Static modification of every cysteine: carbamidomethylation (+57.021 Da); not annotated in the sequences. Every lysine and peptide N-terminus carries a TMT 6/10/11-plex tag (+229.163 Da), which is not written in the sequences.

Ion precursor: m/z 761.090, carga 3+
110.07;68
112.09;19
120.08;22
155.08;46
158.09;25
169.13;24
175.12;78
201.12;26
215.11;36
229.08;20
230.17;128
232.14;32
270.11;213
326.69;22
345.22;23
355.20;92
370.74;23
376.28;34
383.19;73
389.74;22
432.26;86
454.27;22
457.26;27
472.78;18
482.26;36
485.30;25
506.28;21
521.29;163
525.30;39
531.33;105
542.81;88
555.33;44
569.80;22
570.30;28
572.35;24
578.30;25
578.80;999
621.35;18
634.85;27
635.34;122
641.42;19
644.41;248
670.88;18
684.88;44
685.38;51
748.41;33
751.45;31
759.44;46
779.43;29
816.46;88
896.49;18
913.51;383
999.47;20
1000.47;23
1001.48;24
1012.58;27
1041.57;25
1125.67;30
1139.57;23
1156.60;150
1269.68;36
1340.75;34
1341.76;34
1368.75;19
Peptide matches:
1. WRPVASDDIVPGDIVSIGR [0.99]
PTMs: only the fixed ones
Molecular formula: C99[13C]4H166N27[15N]O30
Bond coverage: 13 of 18
From protein: Endoplasmic reticulum transmembrane helix translocase (Atp13a1, Q9EPE9)
Position in protein: 306-324
Residues whose order the peaks leave open: W1-R2, P3-D7
Identified fragments: 175.12 [y1 +R], 232.14 [y2 +G], 345.22 [y3 +I], 432.26 [y4 +S], 531.33 [y5 +V], 644.41 [y6 +I], 759.44 [y7 +D], 816.46 [y8 +G], 913.51 [y9 +P], 457.26 [y9++], 1012.58 [y10 +V], 1125.67 [y11 +I], 572.35 [b2 +WR], 1041.57 [b7], 521.29 [b7++], 1156.60 [b8 +D], 578.80 [b8++], 1269.68 [b9 +I], 635.34 [b9++], 1368.75 [b10 +V], 684.88 [b10++], 158.09 [y1-NH3], 215.11 [y2-NH3], 896.49 [y9-NH3], 555.33 [b2-NH3], 326.69 [b3-NH3++], 751.45 [b4-NH3], 1139.57 [b8-NH3], 569.80 [b8-H2O++], 1340.75 [a10], 155.08 [int PG], 201.12 [int SI], 270.11 [int PGD], 355.20 [int PVAS], 383.19 [int PGDI], 482.26 [int PGDIV], 112.09 [imm(R-NH3)], 230.17 [cleaved tag], 570.30 [b8-H2O++ 13C], 685.38 [b10++ 13C], 1341.76 [a10 13C]

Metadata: The sample material stems from Mus musculus. Conditions of this sample: strain: C57BL/6 background; material: tibialis anterior muscle; health: mixed: healthy and Duchenne muscular dystrophy models; multiplexed genotypes: wild type, mdx, mdx52 (3 mice each); fraction: IEF fraction 43. Digest: trypsin. MS instrument: Q Exactive | fragmentation: HCD.